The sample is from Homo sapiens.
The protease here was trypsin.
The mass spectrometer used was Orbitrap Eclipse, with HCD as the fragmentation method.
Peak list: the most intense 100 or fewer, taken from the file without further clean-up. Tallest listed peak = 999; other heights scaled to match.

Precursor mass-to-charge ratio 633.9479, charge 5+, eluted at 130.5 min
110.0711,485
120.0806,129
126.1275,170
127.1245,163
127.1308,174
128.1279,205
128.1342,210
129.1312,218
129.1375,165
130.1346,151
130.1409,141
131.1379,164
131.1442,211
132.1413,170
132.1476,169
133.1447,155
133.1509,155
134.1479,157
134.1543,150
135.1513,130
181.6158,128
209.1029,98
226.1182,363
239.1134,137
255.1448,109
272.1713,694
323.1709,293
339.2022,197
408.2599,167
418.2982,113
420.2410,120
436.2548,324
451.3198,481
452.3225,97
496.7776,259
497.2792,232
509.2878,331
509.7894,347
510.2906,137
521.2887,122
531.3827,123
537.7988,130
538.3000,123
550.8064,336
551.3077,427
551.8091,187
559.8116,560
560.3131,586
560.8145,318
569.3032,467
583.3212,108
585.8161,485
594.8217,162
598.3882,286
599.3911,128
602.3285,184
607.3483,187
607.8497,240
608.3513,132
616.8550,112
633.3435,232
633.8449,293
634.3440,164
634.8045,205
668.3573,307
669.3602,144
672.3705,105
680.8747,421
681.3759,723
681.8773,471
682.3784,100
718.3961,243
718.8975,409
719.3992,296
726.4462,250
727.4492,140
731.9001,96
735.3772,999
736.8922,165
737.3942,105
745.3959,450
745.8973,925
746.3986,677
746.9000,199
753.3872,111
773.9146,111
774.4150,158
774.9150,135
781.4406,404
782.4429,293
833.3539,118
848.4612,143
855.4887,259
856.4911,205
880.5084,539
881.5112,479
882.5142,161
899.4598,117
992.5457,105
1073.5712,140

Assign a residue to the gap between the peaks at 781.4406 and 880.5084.
A gap of 99.0678 fits valine (V), residue mass 99.0684.

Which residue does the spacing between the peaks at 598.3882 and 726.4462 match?
The spacing of 128.0580 matches glutamine (Q), whose residue mass is 128.0586.

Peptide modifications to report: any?
Yes, it is modified: a TMTpro tag on the N-terminus and a TMTpro tag on K22.

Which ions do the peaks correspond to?
| m/z | ion |
|---|---|
| 451.3198 | y1 +K[TMTpro] |
| 598.3882 | y2 +F |
| 726.4462 | y3 +Q |
| 855.4887 | y4 +E |
| 992.5457 | y5 +H |
| 496.7776 | y5(2+) |
| 718.3961 | y10(2+) |
| 420.2410 | b1 +[TMTpro]-D |
| 521.2887 | b2 +T |
| 668.3573 | b3 +F |
| 781.4406 | b4 +I |
| 880.5084 | b5 +V |
| 509.2878 | b6(2+) +H |
| 559.8116 | b7(2+) +T |
| 680.8747 | b9(2+) +IE |
| 745.3959 | b10(2+) +E |
| 681.3759 | y9-NH3(2+) |
| 773.9146 | y11-NH3(2+) |
| 550.8064 | b7-H2O(2+) |
| 607.3483 | b8-H2O(2+) |
| 110.0711 | immonium H |
| 120.0806 | immonium F |
| 126.1275 | reporter ion |
| 127.1245 | reporter ion |
| 127.1308 | reporter ion |
| 128.1279 | reporter ion |
| 128.1342 | reporter ion |
| 129.1312 | reporter ion |
| 129.1375 | reporter ion |
| 130.1346 | reporter ion |
| 130.1409 | reporter ion |
| 131.1379 | reporter ion |
| 131.1442 | reporter ion |
| 132.1413 | reporter ion |
| 132.1476 | reporter ion |
| 133.1447 | reporter ion |
| 133.1509 | reporter ion |
| 134.1479 | reporter ion |
| 134.1543 | reporter ion |
| 135.1513 | reporter ion |
| 452.3225 | y1 isotope |
| 497.2792 | y5(2+) isotope |
| 509.7894 | b6(2+) isotope |
| 510.2906 | b6(2+) 2nd isotope |
| 551.3077 | b7-H2O(2+) isotope |
| 551.8091 | b7-H2O(2+) 2nd isotope |
| 560.3131 | b7(2+) isotope |
| 560.8145 | b7(2+) 2nd isotope |
| 599.3911 | y2 isotope |
| 607.8497 | b8-H2O(2+) isotope |
| 608.3513 | b8-H2O(2+) 2nd isotope |
| 669.3602 | b3 isotope |
| 681.8773 | y9-NH3(2+) isotope |
| 682.3784 | y9-NH3(2+) 2nd isotope |
| 718.8975 | y10(2+) isotope |
| 719.3992 | y10(2+) 2nd isotope |
| 727.4492 | y3 isotope |
| 774.4150 | y11-NH3(2+) isotope |
| 774.9150 | y11-NH3(2+) 2nd isotope |
| 782.4429 | b4 isotope |
| 856.4911 | y4 isotope |
| 881.5112 | b5 isotope |
| 882.5142 | b5 2nd isotope |

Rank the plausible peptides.
* [TMTpro]-DTFIVHTIEEIQGLTTAHEQFK[TMTpro] [0.99]

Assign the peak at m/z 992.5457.
The peak at m/z 992.5457 is assigned to y5, which represents the last 5 residues (HEQFK), charge 1+.

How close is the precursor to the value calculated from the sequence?
Computed m/z 633.9473, giving +0.9 ppm error.

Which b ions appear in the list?
b1, b2, b3, b4, b5, b6, b7, b9 and b10.